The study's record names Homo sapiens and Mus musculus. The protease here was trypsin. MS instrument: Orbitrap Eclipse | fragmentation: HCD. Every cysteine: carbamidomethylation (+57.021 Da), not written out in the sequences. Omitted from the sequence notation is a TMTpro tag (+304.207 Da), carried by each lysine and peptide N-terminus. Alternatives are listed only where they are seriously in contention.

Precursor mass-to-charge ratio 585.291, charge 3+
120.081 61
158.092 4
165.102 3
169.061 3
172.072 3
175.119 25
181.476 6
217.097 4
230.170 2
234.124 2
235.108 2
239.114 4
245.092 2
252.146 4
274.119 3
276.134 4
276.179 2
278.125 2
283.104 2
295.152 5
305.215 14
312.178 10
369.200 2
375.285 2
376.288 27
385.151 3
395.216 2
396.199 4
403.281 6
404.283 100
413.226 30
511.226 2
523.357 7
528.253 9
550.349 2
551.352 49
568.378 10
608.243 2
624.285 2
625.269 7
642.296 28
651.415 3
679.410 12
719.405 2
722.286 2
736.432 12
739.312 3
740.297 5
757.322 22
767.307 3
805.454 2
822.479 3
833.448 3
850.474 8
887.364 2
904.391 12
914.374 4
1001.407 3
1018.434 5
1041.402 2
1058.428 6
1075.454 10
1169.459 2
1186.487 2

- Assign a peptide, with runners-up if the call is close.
  VFQGNFDNDTHR
How sure: very high, 99%

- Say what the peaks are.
  y1 +R 175.119 | y2 +H 312.178 | y3 +T 413.226 | y4 +D 528.253 | y5 +N 642.296 | y6 +D 757.322 | y7 +F 904.391 | y8 +N 1018.434 | y9 +G 1075.454 | b1 +V 404.283 | b2 +F 551.352 | b3 +Q 679.410 | b4 +G 736.432 | b5 +N 850.474 | y1-NH3 158.092 | y2-NH3 295.152 | y3-H2O 395.216 | y3-NH3 396.199 | y4-NH3 511.226 | y5-H2O 624.285 | y5-NH3 625.269 | y6-H2O 739.312 | y6-NH3 740.297 | y7-NH3 887.364 | y8-NH3 1001.407 | y9-NH3 1058.428 | y10-NH3 1186.487 | b4-NH3 719.405 | b5-NH3 833.448 | a1 376.288 | a2 523.357 | a3 651.415 | a5 822.479 | int(GN) 172.072 | int(TH) 239.114 | int(FQ) 276.134 | F immonium 120.081 | intact tag 305.215

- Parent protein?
  EGF-like repeat and discoidin I-like domain-containing protein 3 (EDIL3, O43854, Homo sapiens), residues 432 to 443; the same sequence is also encoded elsewhere (other genes: 1).

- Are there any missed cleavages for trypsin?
  None.

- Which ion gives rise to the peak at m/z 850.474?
  The m/z 850.474 peak is b5, meaning the first 5 residues (VFQGN), charge 1+.

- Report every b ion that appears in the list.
  b1, b2, b3, b4 and b5.